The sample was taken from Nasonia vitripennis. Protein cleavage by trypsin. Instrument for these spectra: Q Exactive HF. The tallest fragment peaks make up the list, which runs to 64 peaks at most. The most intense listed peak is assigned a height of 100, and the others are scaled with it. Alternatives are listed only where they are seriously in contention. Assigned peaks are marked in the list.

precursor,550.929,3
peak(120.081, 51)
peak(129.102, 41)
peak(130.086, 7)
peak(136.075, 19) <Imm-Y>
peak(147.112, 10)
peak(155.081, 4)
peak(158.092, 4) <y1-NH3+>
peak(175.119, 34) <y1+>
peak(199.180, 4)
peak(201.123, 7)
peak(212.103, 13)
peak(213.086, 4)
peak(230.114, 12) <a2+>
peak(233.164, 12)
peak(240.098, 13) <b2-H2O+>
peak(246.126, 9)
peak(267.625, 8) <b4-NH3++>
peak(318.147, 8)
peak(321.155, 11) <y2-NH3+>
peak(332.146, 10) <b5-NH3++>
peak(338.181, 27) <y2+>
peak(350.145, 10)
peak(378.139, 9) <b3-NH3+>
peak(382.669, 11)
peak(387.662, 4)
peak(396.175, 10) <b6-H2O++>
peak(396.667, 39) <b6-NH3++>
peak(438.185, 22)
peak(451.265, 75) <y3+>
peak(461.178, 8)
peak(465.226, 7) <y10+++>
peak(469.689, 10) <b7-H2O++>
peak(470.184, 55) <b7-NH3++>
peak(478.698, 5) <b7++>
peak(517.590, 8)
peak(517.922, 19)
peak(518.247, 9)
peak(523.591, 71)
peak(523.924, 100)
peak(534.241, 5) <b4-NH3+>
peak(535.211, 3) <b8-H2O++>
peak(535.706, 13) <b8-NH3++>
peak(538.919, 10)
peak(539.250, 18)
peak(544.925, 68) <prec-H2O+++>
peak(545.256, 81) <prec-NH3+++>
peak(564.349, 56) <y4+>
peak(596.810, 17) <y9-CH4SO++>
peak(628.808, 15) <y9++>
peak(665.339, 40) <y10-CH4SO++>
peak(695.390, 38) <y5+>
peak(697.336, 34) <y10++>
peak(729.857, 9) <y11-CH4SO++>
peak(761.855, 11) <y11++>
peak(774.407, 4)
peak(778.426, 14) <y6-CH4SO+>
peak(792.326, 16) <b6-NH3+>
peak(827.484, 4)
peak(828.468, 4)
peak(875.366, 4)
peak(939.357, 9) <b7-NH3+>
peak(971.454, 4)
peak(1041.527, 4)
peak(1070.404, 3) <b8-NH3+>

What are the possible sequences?
QEHREEM(ox)MLLYR (prob. 99%)